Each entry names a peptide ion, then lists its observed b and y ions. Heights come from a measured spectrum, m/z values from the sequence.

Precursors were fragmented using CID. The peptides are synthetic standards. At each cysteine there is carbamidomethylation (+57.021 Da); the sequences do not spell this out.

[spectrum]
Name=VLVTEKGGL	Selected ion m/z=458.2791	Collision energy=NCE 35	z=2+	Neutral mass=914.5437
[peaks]
mass=213.160, height=48 b2
mass=246.145, height=1 y3
mass=312.228, height=15 b3
mass=352.203, height=11 y7^2
mass=374.240, height=2 y4
mass=408.745, height=3 y8^2
mass=413.276, height=5 b4
mass=503.282, height=10 y5
mass=542.318, height=1 b5
mass=604.330, height=49 y6
mass=703.398, height=100 y7
mass=784.456, height=1 b8
mass=816.483, height=3 y8

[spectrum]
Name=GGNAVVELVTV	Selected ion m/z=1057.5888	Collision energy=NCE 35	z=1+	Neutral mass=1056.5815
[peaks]
mass=498.267, height=2 b6
mass=627.310, height=3 b7
mass=659.397, height=2 y6
mass=740.394, height=20 b8
mass=839.462, height=100 b9
mass=940.510, height=55 b10

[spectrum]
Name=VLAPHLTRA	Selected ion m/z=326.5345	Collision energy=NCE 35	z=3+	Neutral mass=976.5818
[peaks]
mass=213.160, height=23 b2
mass=246.156, height=1 y2
mass=259.658, height=3 b5^2
mass=284.197, height=1 b3
mass=299.177, height=68 y5^2
mass=347.703, height=33 y6^2
mass=383.222, height=50 y7^2
mass=439.764, height=100 y8^2
mass=460.288, height=5 y4
mass=597.347, height=2 y5

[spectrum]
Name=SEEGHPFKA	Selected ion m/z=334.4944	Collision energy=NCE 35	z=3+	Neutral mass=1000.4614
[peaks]
mass=217.082, height=35 b2
mass=218.150, height=3 y2
mass=231.639, height=14 y4^2
mass=270.606, height=4 b5^2
mass=300.169, height=3 y5^2
mass=319.132, height=1 b6^2
mass=328.679, height=50 y6^2
mass=346.124, height=1 b3
mass=393.201, height=100 y7^2
mass=457.722, height=15 y8^2
mass=462.271, height=9 y4
mass=540.205, height=3 b5

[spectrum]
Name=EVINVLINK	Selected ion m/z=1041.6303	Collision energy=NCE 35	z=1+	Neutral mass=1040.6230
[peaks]
mass=342.202, height=10 b3
mass=374.240, height=17 y3
mass=456.245, height=21 b4
mass=487.324, height=51 y4
mass=555.314, height=69 b5
mass=586.392, height=19 y5
mass=668.398, height=100 b6
mass=700.435, height=34 y6
mass=781.482, height=54 b7
mass=813.519, height=29 y7
mass=895.525, height=24 b8
mass=912.588, height=9 y8

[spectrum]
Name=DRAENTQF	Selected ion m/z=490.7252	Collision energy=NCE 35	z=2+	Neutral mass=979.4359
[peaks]
mass=166.086, height=32 y1
mass=272.135, height=6 b2
mass=294.145, height=11 y2
mass=343.172, height=4 b3
mass=344.156, height=12 b6^2
mass=395.193, height=10 y3
mass=408.186, height=57 b7^2
mass=433.212, height=3 y7^2
mass=472.215, height=24 b4
mass=509.235, height=8 y4
mass=586.258, height=16 b5
mass=638.278, height=1 y5
mass=687.306, height=18 b6
mass=709.315, height=6 y6
mass=815.364, height=100 b7

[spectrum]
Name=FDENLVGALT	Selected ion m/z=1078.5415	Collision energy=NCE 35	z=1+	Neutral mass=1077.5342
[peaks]
mass=460.277, height=2 y5
mass=506.188, height=1 b4
mass=573.361, height=2 y6
mass=619.272, height=5 b5
mass=687.404, height=1 y7
mass=718.341, height=19 b6
mass=775.362, height=4 b7
mass=846.399, height=31 b8
mass=931.473, height=10 y9
mass=959.483, height=100 b9

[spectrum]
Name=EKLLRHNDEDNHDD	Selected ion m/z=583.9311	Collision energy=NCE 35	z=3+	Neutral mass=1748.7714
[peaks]
mass=249.072, height=9 y2
mass=258.145, height=3 b2
mass=371.229, height=6 b3
mass=386.131, height=5 y3
mass=389.240, height=5 b6^2
mass=446.262, height=5 b7^2
mass=484.313, height=3 b4
mass=487.160, height=5 y8^2
mass=500.174, height=27 y4
mass=503.775, height=17 b8^2
mass=555.690, height=9 y9^2
mass=568.296, height=6 b9^2
mass=615.201, height=5 y5
mass=625.810, height=30 b10^2
mass=633.740, height=16 y10^2
mass=640.414, height=3 b5
mass=682.831, height=8 b11^2
mass=690.282, height=34 y11^2
mass=744.243, height=14 y6
mass=746.824, height=100 y12^2
mass=751.361, height=23 b12^2
mass=777.473, height=3 b6
mass=859.270, height=6 y7
mass=973.313, height=2 y8